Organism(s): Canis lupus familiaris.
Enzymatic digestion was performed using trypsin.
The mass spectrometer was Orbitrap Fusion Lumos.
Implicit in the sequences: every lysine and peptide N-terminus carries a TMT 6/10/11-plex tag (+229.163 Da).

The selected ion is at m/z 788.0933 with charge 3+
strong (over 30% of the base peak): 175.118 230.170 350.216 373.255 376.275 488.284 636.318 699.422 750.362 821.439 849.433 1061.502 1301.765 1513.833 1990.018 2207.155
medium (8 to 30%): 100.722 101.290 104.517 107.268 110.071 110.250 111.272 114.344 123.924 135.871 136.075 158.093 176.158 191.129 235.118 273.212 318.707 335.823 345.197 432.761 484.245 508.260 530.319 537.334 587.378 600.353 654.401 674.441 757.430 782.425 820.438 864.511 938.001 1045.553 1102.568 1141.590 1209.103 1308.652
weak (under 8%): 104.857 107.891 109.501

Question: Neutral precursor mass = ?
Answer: Mass (neutral) 2361.258 Da, computed as (m/z − 1.00728) × 3.

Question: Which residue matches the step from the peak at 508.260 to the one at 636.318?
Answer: gap=128.058; residue=glutamine (Q); residue mass=128.059

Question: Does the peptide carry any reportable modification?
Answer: No, there is none to report.

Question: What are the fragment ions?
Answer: y1+ +R 175.118, y3+ +VV 373.255, y4+ +D 488.284, y7++ +KVD 530.319, y9+ +IE 1301.765, y11+ +PD 1513.833, y11++ 757.430, b1+ +D 345.197, b2+ +Y 508.260, b3+ +Q 636.318, b4+ +N 750.362, b5+ +V 849.433, b7+ +PD 1061.502, b12++ 938.001, b13+ +D 1990.018, y1-NH3+ 158.093, a5+ 821.439, prec-NH3+++ 782.425, Y immonium 136.075, intact tag 230.170

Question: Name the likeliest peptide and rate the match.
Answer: DYQNVPDIEKVDDVVR (very high)

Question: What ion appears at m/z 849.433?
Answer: The peak at m/z 849.433 is assigned to b5+, which represents the first 5 residues (DYQNV), charge 1+.

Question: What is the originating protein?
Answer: Small ribosomal subunit protein uS15m (A0A8C0RZ67), residues 194 to 209; it is shared, with other genes numbering 2.

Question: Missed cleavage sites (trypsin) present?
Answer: No cut occurred after K10, so the count is 1.

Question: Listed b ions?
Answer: b1, b2, b3, b4, b5, b7, b12 and b13.